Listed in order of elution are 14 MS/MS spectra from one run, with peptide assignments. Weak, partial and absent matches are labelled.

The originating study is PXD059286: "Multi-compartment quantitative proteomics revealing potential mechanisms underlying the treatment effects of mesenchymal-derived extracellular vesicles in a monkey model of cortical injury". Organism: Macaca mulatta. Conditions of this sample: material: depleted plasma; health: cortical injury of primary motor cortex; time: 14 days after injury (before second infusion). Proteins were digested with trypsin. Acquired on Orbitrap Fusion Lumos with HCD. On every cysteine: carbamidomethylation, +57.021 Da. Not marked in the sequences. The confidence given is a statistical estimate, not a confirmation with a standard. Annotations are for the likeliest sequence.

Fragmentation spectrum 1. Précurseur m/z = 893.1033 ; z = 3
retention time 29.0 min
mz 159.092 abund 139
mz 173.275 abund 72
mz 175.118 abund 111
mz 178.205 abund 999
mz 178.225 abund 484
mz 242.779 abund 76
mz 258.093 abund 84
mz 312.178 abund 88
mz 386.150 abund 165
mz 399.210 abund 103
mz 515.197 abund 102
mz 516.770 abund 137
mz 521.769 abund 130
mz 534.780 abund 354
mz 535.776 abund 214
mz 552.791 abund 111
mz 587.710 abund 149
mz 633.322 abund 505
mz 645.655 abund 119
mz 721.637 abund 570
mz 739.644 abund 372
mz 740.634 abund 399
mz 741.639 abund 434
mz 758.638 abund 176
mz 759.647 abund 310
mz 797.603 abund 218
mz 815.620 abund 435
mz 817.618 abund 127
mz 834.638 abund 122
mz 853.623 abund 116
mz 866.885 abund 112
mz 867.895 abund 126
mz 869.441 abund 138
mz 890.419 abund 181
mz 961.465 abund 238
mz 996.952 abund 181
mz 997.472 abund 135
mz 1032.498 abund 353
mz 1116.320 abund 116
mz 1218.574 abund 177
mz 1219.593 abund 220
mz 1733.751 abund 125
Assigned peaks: 175.118 y1, 312.178 y2, 399.210 y3, 633.322 y5, 890.419 y7, 961.465 y8, 1032.498 y9, 1218.574 y10, 866.885 y14^2, 386.150 internal-PCQ, 159.092 immonium W
Candidate peptides:
1. GKKATTVTGTPCQEWAAQEPHSHR, probability 0.90
Modifications: only the fixed ones
Matched intensity: 23%
Protein match: Plasminogen (PLG, P12545)

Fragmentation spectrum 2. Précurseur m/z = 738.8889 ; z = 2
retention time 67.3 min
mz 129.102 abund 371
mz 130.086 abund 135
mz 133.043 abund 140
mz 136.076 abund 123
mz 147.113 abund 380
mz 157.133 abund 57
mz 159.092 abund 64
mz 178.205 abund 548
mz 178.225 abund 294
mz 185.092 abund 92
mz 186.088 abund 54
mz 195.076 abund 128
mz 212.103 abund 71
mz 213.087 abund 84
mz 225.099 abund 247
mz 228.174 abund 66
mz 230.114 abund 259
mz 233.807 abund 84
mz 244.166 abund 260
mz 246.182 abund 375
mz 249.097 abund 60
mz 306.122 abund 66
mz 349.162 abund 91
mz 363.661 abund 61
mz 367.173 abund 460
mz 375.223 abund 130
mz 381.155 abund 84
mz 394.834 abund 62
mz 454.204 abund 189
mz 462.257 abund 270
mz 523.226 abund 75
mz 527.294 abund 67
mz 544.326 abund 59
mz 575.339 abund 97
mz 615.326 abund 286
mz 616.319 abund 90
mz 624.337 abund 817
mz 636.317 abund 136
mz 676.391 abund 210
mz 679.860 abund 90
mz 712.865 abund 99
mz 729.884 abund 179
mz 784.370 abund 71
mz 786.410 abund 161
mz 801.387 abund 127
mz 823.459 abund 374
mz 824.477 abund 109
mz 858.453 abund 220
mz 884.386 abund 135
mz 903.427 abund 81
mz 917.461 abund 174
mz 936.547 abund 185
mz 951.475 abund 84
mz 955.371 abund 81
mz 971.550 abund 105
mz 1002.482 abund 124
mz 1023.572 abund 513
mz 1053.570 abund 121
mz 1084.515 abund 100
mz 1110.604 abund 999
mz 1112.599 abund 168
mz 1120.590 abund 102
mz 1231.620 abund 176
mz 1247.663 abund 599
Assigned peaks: 147.113 y1, 246.182 y2, 375.223 y3, 462.257 y4, 575.339 y5, 676.391 y6, 823.459 y7, 936.547 y8, 1023.572 y9, 1110.604 y10, 1247.663 y11, 624.337 y11^2, 230.114 b2, 367.173 b3, 454.204 b4, 801.387 b7, 129.102 y1-H2O, 130.086 y1-NH3, 615.326 y11-H2O^2, 679.860 y12-NH3^2, 212.103 b2-H2O, 213.087 b2-NH3, 349.162 b3-H2O, 523.226 b5-H2O, 636.317 b6-H2O, 784.370 b7-NH3, 729.884 precursor-H2O^2, 225.099 internal-HS
Candidate peptides:
1. TQHSSLFTLSEVK, probability 0.99
Modifications: none
Matched intensity: 63%
Protein match: Cystatin kininogen-type domain-containing protein (KNG1, G7MK69)

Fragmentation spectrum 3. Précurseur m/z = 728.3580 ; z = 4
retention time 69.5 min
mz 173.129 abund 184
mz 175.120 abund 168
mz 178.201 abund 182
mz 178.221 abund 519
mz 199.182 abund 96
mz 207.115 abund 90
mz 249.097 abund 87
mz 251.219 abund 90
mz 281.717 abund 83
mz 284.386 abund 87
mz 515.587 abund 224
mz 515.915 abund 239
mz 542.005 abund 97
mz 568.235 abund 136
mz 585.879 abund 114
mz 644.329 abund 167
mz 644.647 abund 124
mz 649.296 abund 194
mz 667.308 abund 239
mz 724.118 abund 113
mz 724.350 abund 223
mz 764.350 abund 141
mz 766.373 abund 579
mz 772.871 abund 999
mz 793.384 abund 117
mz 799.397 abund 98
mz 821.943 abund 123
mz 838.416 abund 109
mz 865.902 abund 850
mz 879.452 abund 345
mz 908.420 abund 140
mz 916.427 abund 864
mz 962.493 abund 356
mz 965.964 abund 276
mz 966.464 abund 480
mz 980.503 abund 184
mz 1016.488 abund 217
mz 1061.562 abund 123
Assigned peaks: 175.120 y1, 644.329 y9^2, 724.350 y10^2, 772.871 y11^2, 515.587 y11^3, 865.902 y13^2, 916.427 y14^2, 965.964 y15^2, 1016.488 y16^2, 568.235 b5, 667.308 b6, 766.373 b7, 879.452 b8, 980.503 b9, 764.350 y11-NH3^2, 649.296 b6-H2O, 962.493 b9-H2O, 1061.562 b10-H2O, 966.464 y15^2+i
Candidate peptides:
1. AEEHTVVLTVTGEPCHFPFQYHRR, probability 0.90
Modifications: only the fixed ones
Matched intensity: 72%

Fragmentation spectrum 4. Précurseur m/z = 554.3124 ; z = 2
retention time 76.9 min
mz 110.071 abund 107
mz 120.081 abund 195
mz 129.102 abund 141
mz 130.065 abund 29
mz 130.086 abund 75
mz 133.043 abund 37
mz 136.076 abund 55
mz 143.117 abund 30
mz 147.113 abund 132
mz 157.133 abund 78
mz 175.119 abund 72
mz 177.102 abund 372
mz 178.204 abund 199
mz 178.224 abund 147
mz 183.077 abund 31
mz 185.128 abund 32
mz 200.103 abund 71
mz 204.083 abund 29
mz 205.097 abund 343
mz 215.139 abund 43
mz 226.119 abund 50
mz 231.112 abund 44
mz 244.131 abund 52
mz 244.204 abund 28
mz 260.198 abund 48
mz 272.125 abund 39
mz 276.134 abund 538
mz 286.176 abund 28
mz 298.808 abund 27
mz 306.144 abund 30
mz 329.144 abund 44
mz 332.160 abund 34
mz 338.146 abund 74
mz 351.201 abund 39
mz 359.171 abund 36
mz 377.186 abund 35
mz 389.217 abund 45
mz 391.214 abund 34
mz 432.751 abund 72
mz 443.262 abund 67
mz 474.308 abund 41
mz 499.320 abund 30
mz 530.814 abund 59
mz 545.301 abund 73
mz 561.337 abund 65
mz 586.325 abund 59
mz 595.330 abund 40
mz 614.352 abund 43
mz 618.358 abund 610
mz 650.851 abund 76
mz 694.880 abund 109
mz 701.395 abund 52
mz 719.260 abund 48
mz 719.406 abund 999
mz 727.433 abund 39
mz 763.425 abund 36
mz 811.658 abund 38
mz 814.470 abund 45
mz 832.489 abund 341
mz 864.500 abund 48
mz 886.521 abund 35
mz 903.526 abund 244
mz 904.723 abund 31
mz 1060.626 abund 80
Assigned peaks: 175.119 y1, 474.308 y4, 561.337 y5, 618.358 y6, 719.406 y7, 832.489 y8, 903.526 y9, 205.097 b2, 276.134 b3, 389.217 b4, 701.395 y7-H2O, 351.201 y7-H2O^2, 443.262 y9-H2O^2, 177.102 a2, 157.133 internal-AL-CO, 185.128 internal-AL, 215.139 internal-LT, 286.176 internal-ALT, 120.081 immonium F
Candidate peptides:
1. GFALTGSSVIR, probability 0.99
Modifications: none
Matched intensity: 62%
Protein match: C4b-binding protein alpha chain (EGK_01711, G7MEQ0)

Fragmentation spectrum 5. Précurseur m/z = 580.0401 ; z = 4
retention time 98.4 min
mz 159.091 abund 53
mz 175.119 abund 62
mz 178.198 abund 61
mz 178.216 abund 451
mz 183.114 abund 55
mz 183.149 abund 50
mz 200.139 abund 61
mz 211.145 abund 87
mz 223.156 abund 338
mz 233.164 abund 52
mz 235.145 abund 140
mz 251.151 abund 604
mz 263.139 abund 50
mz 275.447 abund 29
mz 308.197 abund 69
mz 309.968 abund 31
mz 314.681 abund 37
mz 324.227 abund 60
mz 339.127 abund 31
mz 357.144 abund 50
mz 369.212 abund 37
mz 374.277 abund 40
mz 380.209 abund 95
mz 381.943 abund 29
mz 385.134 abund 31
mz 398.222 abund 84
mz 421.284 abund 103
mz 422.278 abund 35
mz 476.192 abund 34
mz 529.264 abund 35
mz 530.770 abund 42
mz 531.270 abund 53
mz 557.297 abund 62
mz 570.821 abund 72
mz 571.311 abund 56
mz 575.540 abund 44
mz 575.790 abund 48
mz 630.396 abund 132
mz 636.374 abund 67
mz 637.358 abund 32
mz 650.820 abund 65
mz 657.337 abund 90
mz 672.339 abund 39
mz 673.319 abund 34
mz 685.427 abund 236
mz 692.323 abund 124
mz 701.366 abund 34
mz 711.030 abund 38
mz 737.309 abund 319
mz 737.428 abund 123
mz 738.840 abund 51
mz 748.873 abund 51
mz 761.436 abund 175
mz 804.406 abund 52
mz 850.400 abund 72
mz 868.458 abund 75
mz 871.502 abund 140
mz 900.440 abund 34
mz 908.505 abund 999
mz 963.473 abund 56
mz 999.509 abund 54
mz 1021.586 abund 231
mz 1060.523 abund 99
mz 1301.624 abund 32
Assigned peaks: 374.277 y3, 636.374 y5, 737.428 y6, 369.212 y6^2, 868.458 y7, 999.509 y8, 657.337 b6, 804.406 b7, 692.323 y12-NH3^2, 748.873 y13-NH3^2, 1301.624 b12-NH3, 650.820 b12-H2O^2, 183.114 a2, 575.540 precursor-H2O^4, 575.790 precursor-NH3^4
Candidate peptides:
1. [Gln->pyro-Glu]-QVGNKFFLTNGEMMTFDKVK, probability 0.90
Modifications: cyclisation to pyroglutamate on the N-terminus
Matched intensity: 14%

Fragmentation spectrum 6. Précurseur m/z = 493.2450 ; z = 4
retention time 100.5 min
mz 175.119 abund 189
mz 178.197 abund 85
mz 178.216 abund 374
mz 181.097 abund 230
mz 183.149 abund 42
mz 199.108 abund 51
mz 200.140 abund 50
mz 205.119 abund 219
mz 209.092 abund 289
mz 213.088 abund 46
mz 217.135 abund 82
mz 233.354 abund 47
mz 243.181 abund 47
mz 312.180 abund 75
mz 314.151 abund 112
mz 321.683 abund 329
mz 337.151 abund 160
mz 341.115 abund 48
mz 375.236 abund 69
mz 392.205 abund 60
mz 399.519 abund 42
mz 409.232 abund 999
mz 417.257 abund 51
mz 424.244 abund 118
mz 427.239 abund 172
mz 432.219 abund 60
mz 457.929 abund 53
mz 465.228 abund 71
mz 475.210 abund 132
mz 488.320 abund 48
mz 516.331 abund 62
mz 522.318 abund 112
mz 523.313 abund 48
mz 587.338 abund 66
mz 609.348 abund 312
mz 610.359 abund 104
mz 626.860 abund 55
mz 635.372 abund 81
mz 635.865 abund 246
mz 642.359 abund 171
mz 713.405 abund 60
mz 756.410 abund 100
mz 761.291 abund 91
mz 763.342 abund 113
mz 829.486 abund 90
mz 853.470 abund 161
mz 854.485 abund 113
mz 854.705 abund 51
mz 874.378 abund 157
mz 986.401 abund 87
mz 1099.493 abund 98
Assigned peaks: 175.119 y1, 312.180 y2, 409.232 y3, 205.119 y3^2, 522.318 y4, 609.348 y5, 756.410 y6, 853.470 y7, 427.239 y7^2, 392.205 y3-NH3, 209.092 b2-H2O, 337.151 b3-H2O, 986.401 b8-H2O, 1099.493 b9-H2O, 199.108 a2
Candidate peptides:
1. EPQDSYHFLPFSLPHR, probability 0.90
Modifications: none
Matched intensity: 46%
Protein match: Clusterin (CLU, A0A5F7ZJ02)

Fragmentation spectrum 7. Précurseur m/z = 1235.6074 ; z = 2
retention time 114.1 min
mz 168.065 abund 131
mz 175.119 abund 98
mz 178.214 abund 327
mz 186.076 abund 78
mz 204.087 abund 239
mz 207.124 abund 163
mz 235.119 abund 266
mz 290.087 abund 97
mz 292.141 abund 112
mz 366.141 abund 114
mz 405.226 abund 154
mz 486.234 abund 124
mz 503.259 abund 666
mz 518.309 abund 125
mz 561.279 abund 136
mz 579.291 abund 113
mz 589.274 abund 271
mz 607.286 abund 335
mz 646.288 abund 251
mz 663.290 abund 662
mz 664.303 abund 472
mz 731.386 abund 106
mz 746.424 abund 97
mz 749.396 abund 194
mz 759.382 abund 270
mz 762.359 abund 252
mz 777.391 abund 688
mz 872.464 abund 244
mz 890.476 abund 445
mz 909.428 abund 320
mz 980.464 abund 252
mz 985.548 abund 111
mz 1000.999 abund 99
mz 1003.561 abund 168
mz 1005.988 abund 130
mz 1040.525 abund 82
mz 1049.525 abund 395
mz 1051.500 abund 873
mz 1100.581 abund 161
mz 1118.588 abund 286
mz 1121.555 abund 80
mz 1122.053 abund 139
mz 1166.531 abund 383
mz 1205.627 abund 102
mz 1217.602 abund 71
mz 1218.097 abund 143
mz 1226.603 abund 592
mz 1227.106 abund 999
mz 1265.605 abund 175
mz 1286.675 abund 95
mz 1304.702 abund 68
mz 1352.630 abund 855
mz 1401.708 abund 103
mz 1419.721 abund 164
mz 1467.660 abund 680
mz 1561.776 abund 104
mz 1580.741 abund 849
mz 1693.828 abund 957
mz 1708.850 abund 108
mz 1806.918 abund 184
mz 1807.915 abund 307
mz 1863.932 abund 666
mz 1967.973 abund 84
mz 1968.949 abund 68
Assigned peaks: 175.119 y1, 503.259 y5, 663.290 y6, 762.359 y7, 909.428 y8, 980.464 y9, 1051.500 y10, 1166.531 y11, 1265.605 y12, 1352.630 y13, 1467.660 y14, 1580.741 y15, 1693.828 y16, 1806.918 y17, 1863.932 y18, 1000.999 y19^2, 1049.525 y20^2, 1121.555 y22^2, 607.286 b6, 664.303 b7, 777.391 b8, 890.476 b9, 1003.561 b10, 1118.588 b11, 1205.627 b12, 1419.721 b14, 1708.850 b17, 1807.915 b18, 1967.973 b19, 486.234 y5-NH3, 1040.525 y20-H2O^2, 589.274 b6-H2O, 759.382 b8-H2O, 872.464 b9-H2O, 985.548 b10-H2O, 1100.581 b11-H2O, 1286.675 b13-H2O, 1401.708 b14-H2O, 579.291 a6, 749.396 a8, 1226.603 precursor-H2O^2, 1227.106 precursor-NH3^2, 207.124 internal-PH-CO, 235.119 internal-PH, 292.141 internal-PHG, 405.226 internal-PHGI, 518.309 internal-PHGII, 1122.053 y22^2+i
Candidate peptides:
1. EVGSPHGIILDSVDAAFVCPGSSR, probability 0.99
Modifications: only the fixed ones
Matched intensity: 88%

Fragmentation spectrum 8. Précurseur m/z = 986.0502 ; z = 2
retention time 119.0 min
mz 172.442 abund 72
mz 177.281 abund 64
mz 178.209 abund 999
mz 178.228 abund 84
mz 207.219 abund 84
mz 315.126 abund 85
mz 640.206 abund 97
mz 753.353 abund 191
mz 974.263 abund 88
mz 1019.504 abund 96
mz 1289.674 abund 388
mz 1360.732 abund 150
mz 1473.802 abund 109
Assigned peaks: 753.353 y6, 1289.674 y11, 1360.732 y12, 1473.802 y13
Candidate peptides:
1. SPVTLLAPVINLPEEHNK, probability 0.60
2. something unlisted, probability 0.40

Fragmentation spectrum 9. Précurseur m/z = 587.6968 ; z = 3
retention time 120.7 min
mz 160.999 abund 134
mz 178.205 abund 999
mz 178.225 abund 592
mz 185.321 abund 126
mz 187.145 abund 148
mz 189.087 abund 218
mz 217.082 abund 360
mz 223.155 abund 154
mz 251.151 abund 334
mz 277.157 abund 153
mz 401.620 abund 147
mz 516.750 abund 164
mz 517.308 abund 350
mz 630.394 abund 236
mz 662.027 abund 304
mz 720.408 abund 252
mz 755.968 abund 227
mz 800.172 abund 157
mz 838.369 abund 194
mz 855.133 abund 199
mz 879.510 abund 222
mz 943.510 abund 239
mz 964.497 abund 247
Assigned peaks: 517.308 y5, 630.394 y6, 755.968 y14^2, 251.151 b2, 720.408 b6, 223.155 a2
Candidate peptides:
1. LHDLQLLGKLLLTGAR, probability 0.90
Modifications: none
Matched intensity: 25%

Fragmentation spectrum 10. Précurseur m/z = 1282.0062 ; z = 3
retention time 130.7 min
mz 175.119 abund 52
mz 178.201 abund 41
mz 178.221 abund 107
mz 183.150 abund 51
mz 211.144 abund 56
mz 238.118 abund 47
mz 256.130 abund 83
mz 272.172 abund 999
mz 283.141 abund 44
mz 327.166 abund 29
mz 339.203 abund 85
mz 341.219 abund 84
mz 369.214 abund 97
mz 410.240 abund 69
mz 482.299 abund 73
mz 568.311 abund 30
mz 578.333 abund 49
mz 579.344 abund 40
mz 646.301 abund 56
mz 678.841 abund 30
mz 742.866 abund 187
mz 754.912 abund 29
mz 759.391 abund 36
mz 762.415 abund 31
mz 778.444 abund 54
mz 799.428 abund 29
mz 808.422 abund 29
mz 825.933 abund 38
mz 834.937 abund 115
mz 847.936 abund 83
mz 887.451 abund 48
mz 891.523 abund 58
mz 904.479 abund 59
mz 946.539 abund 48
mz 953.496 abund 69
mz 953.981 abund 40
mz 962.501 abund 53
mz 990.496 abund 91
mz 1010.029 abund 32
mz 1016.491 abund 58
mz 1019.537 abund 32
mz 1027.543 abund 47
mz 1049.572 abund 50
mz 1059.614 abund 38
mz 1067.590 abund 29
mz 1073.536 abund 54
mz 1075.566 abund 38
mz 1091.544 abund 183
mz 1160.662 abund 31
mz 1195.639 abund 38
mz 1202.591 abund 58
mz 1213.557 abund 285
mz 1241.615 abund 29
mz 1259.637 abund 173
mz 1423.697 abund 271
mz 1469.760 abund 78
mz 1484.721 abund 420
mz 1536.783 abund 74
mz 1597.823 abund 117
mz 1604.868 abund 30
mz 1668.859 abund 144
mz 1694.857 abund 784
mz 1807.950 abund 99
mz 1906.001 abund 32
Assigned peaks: 175.119 y1, 272.172 y2, 646.301 y5, 759.391 y6, 887.451 y7, 1016.491 y8, 1202.591 y10, 1484.721 y13, 742.866 y13^2, 1694.857 y15, 847.936 y15^2, 1807.950 y16, 904.479 y16^2, 990.496 b9, 1091.544 b10, 1259.637 b12, 678.841 b13^2, 1469.760 b14, 1597.823 b15, 799.428 b15^2, 1668.859 b16, 834.937 b16^2, 962.501 b19^2, 1075.566 b21^2, 1027.543 b10-CH4SO, 1073.536 b10-H2O, 1195.639 b12-CH4SO, 1241.615 b12-H2O, 1604.868 b16-CH4SO, 825.933 b16-H2O^2, 1906.001 b19-H2O, 953.496 b19-H2O^2, 953.981 b19-NH3^2, 1010.029 b20-H2O^2, 183.150 internal-PI-CO, 211.144 internal-PI, 238.118 internal-APS-H2O, 256.130 internal-APS, 283.141 internal-PGQ, 327.166 internal-QTP, 339.203 internal-PIQ, 369.214 internal-PSAI, 410.240 internal-APIQ, 482.299 internal-PSAIL, 578.333 internal-PAPIQA
Candidate peptides:
1. IKEATM[Oxidation]TAQTPAPIQAPSAILPLPGQSVEQLCVDPR, probability 0.99
Modifications: oxidation on M6
Matched intensity: 79%

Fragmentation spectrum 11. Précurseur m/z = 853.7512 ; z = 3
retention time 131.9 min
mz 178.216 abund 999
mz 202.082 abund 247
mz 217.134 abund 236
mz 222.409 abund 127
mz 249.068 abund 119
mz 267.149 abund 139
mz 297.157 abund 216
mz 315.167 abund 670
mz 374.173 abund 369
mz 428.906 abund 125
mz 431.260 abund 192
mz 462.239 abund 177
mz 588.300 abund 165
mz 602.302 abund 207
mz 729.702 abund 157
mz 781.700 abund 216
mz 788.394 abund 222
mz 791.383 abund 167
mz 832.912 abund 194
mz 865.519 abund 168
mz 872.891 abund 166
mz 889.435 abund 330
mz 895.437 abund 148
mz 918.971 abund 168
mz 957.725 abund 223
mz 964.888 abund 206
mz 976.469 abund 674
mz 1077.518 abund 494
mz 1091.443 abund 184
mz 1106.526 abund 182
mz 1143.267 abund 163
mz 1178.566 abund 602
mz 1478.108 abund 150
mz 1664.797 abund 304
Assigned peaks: 431.260 y4, 788.394 y7, 889.435 y8, 976.469 y9, 1077.518 y10, 1178.566 y11, 1664.797 y15, 832.912 y15^2, 202.082 b2, 315.167 b3, 462.239 b4, 895.437 b8, 297.157 b3-H2O, 374.173 internal-PFE, 588.300 internal-PFEIT
Candidate peptides:
1. NSLFFSAQPFEITTSTNNEGNLK, probability 0.90
Modifications: none
Matched intensity: 55%

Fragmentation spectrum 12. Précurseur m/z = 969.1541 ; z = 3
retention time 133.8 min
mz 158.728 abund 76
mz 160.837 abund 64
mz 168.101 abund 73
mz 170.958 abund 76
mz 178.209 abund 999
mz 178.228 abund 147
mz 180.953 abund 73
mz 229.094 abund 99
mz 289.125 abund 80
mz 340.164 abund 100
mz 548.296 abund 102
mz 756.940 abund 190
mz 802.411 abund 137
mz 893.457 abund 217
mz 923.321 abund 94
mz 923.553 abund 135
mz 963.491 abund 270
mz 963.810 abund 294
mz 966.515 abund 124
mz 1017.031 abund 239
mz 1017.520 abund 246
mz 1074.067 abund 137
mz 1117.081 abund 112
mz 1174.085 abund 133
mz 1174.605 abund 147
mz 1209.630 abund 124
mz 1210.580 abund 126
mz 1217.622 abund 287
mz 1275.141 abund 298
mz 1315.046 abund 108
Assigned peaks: 802.411 y14^2, 966.515 y17^2, 1017.031 y18^2, 1117.081 y20^2, 1174.085 y21^2, 1217.622 y22^2, 1275.141 y23^2, 229.094 b2, 340.164 b3-NH3, 963.491 precursor-NH3^3
Candidate peptides:
1. NNKDSNSLTTNIMEILRGDIVSSNNR, probability 0.90
Modifications: none
Matched intensity: 34%

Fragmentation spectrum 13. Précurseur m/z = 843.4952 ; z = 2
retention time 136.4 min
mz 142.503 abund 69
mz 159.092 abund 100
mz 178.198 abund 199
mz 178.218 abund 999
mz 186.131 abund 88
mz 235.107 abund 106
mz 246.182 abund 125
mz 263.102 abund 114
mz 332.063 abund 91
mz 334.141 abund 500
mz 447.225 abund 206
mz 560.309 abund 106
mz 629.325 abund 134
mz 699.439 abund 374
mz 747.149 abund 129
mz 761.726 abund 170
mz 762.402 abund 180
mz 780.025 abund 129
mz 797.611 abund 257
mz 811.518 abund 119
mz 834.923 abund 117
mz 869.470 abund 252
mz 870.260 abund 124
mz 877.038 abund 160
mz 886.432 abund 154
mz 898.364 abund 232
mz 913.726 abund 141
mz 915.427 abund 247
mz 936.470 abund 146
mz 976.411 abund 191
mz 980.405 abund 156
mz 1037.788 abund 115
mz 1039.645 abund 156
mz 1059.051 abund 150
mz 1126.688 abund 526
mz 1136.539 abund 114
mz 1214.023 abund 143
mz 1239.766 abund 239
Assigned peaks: 246.182 y2, 699.439 y6, 1039.645 y9, 1126.688 y10, 1239.766 y11, 263.102 b2, 334.141 b3, 447.225 b4, 560.309 b5, 629.325 b6-H2O, 235.107 a2
Candidate peptides:
1. DFALLSLQVPLKDVK, probability 0.99
Modifications: none
Matched intensity: 34%

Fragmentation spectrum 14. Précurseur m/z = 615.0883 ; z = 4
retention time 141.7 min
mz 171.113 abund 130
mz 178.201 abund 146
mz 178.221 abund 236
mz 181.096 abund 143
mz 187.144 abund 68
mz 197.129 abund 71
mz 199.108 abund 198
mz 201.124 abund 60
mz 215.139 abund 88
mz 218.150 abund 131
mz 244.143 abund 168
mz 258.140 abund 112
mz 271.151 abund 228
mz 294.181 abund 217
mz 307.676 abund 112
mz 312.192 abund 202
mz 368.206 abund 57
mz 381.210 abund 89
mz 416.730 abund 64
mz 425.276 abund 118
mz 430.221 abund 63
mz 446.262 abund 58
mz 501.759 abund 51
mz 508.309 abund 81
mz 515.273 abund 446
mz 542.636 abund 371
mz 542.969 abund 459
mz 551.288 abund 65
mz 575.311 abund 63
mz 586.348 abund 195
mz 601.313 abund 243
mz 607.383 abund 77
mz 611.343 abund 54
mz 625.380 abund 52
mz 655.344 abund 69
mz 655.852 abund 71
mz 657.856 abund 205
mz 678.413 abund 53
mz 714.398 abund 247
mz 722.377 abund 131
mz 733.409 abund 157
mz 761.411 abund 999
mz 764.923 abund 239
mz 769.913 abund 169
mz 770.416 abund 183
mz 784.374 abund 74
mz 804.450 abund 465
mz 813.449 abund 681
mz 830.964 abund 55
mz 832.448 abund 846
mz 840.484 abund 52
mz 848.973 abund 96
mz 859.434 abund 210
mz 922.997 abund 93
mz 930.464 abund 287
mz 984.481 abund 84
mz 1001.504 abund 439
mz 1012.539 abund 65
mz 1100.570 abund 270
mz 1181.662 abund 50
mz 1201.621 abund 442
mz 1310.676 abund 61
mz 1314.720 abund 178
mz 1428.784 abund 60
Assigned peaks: 218.150 y2, 446.262 y4, 575.311 y5, 722.377 y6, 859.434 y7, 430.221 y7^2, 930.464 y8, 1001.504 y9, 1100.570 y10, 1201.621 y11, 601.313 y11^2, 1314.720 y12, 657.856 y12^2, 714.398 y13^2, 764.923 y14^2, 813.449 y15^2, 542.636 y15^3, 848.973 y16^2, 271.151 b2, 368.206 b3, 515.273 b4, 258.140 b4^2, 307.676 b5^2, 761.411 b6, 381.210 b6^2, 832.448 b7, 416.730 b7^2, 201.124 y2-NH3, 984.481 y9-NH3, 804.450 y15-H2O^2, 1012.539 b9-H2O, 171.113 internal-VA, 181.096 internal-PT-H2O, 187.144 internal-TL-CO, 197.129 internal-TL-H2O, 199.108 internal-PT, 215.139 internal-TL, 294.181 internal-PTL-H2O, 312.192 internal-PTL, 425.276 internal-PTLL, 542.969 y15^3+i
Candidate peptides:
1. RNPFVFAPTLLTVAAHFEEVAK, probability 0.99
Modifications: none
Matched intensity: 81%